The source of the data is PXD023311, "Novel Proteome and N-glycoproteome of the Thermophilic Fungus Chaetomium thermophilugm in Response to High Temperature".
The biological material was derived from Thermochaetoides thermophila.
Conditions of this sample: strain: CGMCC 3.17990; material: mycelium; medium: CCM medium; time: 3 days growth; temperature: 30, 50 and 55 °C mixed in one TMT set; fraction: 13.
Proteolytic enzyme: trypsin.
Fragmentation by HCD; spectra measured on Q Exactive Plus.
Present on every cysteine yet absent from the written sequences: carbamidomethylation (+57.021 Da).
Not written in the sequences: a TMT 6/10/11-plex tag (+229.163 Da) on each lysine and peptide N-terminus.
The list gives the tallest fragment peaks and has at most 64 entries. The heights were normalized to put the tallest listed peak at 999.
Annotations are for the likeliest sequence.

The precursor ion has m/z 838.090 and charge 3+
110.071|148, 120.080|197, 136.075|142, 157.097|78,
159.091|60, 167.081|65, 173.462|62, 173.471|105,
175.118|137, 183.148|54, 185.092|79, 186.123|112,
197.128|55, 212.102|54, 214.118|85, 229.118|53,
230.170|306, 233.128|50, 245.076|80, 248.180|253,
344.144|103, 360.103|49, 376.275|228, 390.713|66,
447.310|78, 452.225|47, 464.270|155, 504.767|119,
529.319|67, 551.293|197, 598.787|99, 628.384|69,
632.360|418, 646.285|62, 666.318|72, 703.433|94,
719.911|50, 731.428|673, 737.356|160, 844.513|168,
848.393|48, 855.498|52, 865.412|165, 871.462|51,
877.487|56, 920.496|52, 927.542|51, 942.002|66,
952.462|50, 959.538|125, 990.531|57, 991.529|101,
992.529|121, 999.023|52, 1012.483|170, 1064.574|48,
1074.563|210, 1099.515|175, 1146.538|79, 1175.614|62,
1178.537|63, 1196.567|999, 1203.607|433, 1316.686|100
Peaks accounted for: {"175.118": "y1", "452.225": "y3", "551.293": "y4", "666.318": "y5", "737.356": "y6", "865.412": "y7", "1012.483": "y8", "1099.515": "y9", "1196.567": "y10", "598.787": "y10++", "464.270": "b2", "632.360": "b4", "731.428": "b5", "844.513": "b6", "959.538": "b7", "1074.563": "b8", "1203.607": "b9", "1316.686": "b10", "848.393": "y7-NH3", "703.433": "a5", "1175.614": "a9", "157.097": "int(PS-CO)", "167.081": "int(PS-H2O)", "185.092": "int(PS)", "186.123": "int(VN-CO)", "214.118": "int(VN)", "229.118": "int(LD)", "245.076": "int(DE)", "344.144": "int(LDD)", "360.103": "int(DDE)", "646.285": "int(PSFQAD)", "120.080": "F immonium", "136.075": "Y immonium", "230.170": "intact tag"}
Peptide candidates:
#1 SFPAVLDDEIPSFQADVNYR - almost certain, 99%
Chemical formula: C111[13C]4H171N26[15N]O36 | Organism: Chaetomium thermophilum | Neutral mass: 2511.248 Da | Order taken from the database: S1-F2, P3-A4, N18-Y19